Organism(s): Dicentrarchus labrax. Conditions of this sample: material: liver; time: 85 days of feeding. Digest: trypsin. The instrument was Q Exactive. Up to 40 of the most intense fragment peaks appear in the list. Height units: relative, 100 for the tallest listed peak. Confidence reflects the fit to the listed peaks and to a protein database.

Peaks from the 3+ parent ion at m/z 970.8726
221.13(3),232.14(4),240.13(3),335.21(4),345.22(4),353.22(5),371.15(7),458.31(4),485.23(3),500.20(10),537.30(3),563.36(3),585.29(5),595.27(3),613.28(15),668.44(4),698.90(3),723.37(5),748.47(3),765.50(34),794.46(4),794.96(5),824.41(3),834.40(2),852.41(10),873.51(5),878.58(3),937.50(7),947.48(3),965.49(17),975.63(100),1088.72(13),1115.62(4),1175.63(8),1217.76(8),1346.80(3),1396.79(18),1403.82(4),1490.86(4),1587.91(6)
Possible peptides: {"TFQLQLLSPSSNVVPALNQGTVTQVIR": "tentative, 60%", "other": "tentative, 40%"}
Ion assignments: 221.13 -> a2, 698.90 -> y13²⁺, 873.51 -> y8, 1115.62 -> b10, 1396.79 -> y13